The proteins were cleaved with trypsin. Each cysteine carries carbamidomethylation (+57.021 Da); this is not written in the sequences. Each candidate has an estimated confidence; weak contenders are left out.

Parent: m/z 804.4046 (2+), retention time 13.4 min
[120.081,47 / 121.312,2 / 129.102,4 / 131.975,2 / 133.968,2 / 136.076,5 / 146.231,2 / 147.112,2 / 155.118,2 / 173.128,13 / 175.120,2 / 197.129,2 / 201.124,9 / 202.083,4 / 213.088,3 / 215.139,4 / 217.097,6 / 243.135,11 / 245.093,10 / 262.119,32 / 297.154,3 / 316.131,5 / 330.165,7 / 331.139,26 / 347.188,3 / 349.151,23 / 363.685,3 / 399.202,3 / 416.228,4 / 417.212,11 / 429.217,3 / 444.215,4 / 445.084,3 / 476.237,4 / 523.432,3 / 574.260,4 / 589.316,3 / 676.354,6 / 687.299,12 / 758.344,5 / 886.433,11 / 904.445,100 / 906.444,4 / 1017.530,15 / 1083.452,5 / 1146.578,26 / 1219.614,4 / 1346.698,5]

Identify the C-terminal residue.
Lysine, written K.

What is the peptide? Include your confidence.
FNSIEIPMSLEEAK, very strong, 99%

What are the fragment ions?
imm F: 120.081
y1-18: 129.102
y1: 147.112
y2-17: 201.124
internal-NS: 202.083
internal-IE-28: 215.139
internal-IE: 243.135
b2-17: 245.093
b2: 262.119
internal-PMS: 316.131
y3-17: 330.165
b3-18: 331.139
y3: 347.188
b3: 349.151
internal-IPMS: 429.217
b4-18: 444.215
y4: 476.237
b5-17: 574.260
y5: 589.316
y6: 676.354
internal-PMSLEE: 687.299
y8-18: 886.433
y8: 904.445
y9: 1017.530
y10: 1146.578
y12: 1346.698

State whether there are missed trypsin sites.
It has none.